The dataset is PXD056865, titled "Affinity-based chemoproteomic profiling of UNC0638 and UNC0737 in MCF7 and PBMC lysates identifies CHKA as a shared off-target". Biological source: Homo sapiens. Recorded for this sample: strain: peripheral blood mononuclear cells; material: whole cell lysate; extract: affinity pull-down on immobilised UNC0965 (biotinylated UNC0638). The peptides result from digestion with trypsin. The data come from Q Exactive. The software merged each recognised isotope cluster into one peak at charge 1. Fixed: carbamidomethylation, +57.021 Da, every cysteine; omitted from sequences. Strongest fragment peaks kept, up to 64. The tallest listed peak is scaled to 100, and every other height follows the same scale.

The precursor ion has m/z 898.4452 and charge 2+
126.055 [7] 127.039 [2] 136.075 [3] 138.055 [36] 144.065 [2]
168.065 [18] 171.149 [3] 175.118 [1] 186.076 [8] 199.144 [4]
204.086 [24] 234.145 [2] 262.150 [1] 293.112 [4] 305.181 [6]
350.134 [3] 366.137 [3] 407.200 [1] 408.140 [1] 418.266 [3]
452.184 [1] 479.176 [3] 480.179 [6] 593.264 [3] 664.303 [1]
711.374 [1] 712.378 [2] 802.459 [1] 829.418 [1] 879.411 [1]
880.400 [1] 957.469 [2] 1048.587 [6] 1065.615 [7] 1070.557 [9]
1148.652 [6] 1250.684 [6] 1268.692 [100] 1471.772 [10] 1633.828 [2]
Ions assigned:
175.118 → y1 +R
262.150 → y2 +S
199.144 → b2 +VV
171.149 → a2
138.055 → ox HexNAc fragment
144.065 → ox HexNAc fragment
168.065 → ox HexNAc-2H2O
186.076 → ox HexNAc-H2O
204.086 → ox HexNAc
366.137 → ox HexHexNAc
1065.615 → Y0
1268.692 → Y1
1471.772 → Y2
1633.828 → Y3
Putative peptide: VVLGAHN[Glycan:HexNAc2Hex2]LSR [0.90]
Chemical formula: C74H126N18O33 | Mass error: +1.3 ppm | Cleavages seen: 3 of 9 | Observed mass: 1794.876 Da | Order not shown by the fragments: L3-L8